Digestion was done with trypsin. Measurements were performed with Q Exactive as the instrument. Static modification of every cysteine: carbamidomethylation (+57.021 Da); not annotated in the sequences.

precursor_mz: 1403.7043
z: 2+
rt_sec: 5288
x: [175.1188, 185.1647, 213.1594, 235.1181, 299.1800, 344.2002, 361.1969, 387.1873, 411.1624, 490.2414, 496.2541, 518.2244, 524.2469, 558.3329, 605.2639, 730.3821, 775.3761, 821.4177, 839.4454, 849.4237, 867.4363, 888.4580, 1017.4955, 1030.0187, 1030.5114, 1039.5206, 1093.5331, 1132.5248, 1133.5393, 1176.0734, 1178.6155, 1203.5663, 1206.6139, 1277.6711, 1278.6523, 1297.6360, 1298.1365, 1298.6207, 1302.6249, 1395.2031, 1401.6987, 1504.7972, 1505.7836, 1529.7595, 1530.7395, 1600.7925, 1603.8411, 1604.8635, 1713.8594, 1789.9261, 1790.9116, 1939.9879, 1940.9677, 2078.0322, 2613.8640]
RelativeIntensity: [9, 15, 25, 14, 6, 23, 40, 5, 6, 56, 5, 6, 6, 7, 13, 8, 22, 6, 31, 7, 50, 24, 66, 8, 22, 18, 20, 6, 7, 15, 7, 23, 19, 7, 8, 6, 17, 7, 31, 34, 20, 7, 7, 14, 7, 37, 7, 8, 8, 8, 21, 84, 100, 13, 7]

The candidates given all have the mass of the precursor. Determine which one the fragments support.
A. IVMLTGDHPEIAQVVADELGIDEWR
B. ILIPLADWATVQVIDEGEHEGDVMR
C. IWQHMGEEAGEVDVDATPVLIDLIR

A - IVMLTGDHPEIAQVVADELGIDEWR. b and y ions matched: 27 for A, 2 for B and 2 for C.

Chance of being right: 0.99
Peak labels: 175.12: y1; 185.16: a2; 213.16: b2; 235.12: int. HP; 344.20: b3; 361.20: y2; 387.19: int. LTGD; 411.16: int. TGDH; 490.24: y3; 558.33: b5; 605.26: y4; 730.38: b7; 775.38: y6; 839.45: a8; 849.42: b8-H2O; 867.44: b8; 888.46: y7; 1017.50: y8; 1030.02: y18-H2O 2+; 1030.51: y18-NH3 2+; 1093.53: b10; 1132.52: y9; 1133.54: y9 13C; 1178.62: a11; 1203.57: y10; 1206.61: b11; 1277.67: b12; 1297.64: y23 2+; 1298.14: y23 2+ 13C; 1298.62: y23 2+ 13C2; 1302.62: y11; 1395.20: precursor-NH3 2+; 1401.70: y12; 1504.80: b14; 1505.78: b14 13C; 1529.76: y13; 1530.74: y13 13C; 1600.79: y14; 1603.84: b15; 1604.86: b15 13C; 1713.86: y15; 1789.93: b17; 1939.99: y17; 1940.97: y17 13C